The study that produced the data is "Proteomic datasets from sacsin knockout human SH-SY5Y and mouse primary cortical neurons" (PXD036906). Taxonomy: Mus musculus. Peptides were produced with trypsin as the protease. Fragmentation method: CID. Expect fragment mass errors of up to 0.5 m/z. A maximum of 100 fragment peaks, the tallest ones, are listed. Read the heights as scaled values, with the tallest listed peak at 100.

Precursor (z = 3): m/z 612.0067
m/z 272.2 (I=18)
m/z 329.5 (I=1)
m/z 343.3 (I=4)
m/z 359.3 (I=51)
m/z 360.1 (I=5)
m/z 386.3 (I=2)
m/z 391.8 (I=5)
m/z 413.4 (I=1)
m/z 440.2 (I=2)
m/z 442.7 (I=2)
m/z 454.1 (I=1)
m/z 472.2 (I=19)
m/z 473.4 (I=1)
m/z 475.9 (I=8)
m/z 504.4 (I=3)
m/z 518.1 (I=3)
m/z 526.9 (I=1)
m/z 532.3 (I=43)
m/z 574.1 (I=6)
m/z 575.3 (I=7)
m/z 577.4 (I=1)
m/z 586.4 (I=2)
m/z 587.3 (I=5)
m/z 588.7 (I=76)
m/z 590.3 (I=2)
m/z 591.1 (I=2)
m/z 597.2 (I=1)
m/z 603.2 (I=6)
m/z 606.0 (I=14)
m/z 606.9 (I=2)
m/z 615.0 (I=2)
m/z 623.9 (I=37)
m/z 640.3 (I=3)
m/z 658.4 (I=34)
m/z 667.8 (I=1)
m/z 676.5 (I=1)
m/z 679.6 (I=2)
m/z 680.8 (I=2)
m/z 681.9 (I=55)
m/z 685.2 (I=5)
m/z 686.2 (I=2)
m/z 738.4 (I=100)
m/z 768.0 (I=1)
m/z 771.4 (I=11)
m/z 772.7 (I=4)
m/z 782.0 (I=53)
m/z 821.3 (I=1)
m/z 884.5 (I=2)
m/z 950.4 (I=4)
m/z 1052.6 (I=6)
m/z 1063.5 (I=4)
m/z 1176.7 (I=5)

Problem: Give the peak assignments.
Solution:
- y(2)+, 272.2
- y(3)+, 359.3
- y(3)+ 13C, 360.1
- y(6)++, 386.3
- b(7)++, 440.2
- y(4)+, 472.2
- b(8)++, 475.9
- b(9)++, 532.3
- y(10)++, 575.3
- b(10)++, 588.7
- prec-H2O+++, 606.0
- y(11)-H2O++, 615.0
- y(11)++, 623.9
- y(5)-H2O+, 640.3
- y(5)+, 658.4
- b(11)++ or y(12)++, 681.9
- b(5)+, 685.2
- b(5)+ 13C, 686.2
- b(12)++, 738.4
- y(6)+, 771.4
- b(13)++, 782.0
- y(7)+, 884.5
- b(8)+, 950.4
- y(9)+, 1052.6
- b(9)+, 1063.5
- b(10)+, 1176.7

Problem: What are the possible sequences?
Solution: [TMT6plex]-ADGDPPPAILWLSPR (99%)

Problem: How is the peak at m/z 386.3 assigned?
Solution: At m/z 386.3: y(6)++, corresponding to the last 6 residues (LWLSPR), charge 2+.